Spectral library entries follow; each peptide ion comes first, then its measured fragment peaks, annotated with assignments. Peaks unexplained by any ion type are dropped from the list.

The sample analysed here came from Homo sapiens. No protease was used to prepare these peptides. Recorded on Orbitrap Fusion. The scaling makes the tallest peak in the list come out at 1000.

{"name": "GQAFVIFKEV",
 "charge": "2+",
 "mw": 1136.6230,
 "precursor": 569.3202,
 "masses": [84.05,84.08,86.10,102.06,120.08,169.06,186.09,229.12,247.13,257.13,318.18,360.23,375.23,376.20,387.21,389.26,404.20,405.22,431.27,486.24,503.27,510.78,518.30,522.30,560.32,560.81,616.35,635.39,734.45,763.42,881.52,891.52,952.56,1020.56,1137.64],
 "heights": [43,29,216,33,127,80,158,43,26,109,28,22,73,23,15,15,19,23,15,17,28,33,20,80,43,31,35,129,86,32,110,39,145,116,1000],
 "label": ["imm E-H2O","imm K-NH3","imm L/I","imm E","imm F","b2-NH3","b2","y2-H2O","y2","b3","internal AFV","internal FVI","y3","a4","internal FKE-H2O","internal IFK","b4","internal FKE","internal AFVI","b5-NH3","b5","b9 2+","internal IFKE","y4","p-H2O 2+","p-NH3 2+","b6","y5","y6","b7","y7","b8","y8","b9","p"]}
Match confidence: almost certain

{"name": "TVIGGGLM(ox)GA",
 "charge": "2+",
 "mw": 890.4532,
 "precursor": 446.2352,
 "masses": [86.10,147.08,173.13,201.12,228.13,230.11,285.16,294.11,314.21,318.15,343.20,375.17,407.20,467.26,485.27,514.26,521.24,570.36,578.26,580.35,598.36,627.35,691.34,727.38,745.39,802.42,891.46],
 "heights": [466,369,1000,582,33,55,112,205,59,20,20,28,26,60,60,49,32,35,256,77,149,134,671,144,648,191,171],
 "label": ["imm L/I","y2","a2","b2","internal IGG","y3-CH4SO","internal IGGG","y3","b3","internal GLM(ox)","y4-CH4SO","internal GGLM(ox)","y4","b6-H2O","b6","y7-CH4SO","y6","a7","y7","b7-H2O","b7","y8-CH4SO","y8","b8-H2O","b8","b9","p"]}
Match confidence: almost certain

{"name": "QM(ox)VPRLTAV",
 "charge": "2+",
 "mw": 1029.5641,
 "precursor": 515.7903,
 "masses": [86.10,101.07,118.09,189.12,259.07,276.10,358.14,539.33,656.41,755.48,825.43,838.52,896.47,913.49,1030.57],
 "heights": [37,11,35,22,58,19,18,11,214,109,42,15,67,16,1000],
 "label": ["imm L/I","a1","y1","y2","b2-NH3","b2","b3-NH3","internal PRLTA","y6","y7","b7-NH3","y8-CH4SO","b8-NH3","b8","p"]}
Match confidence: almost certain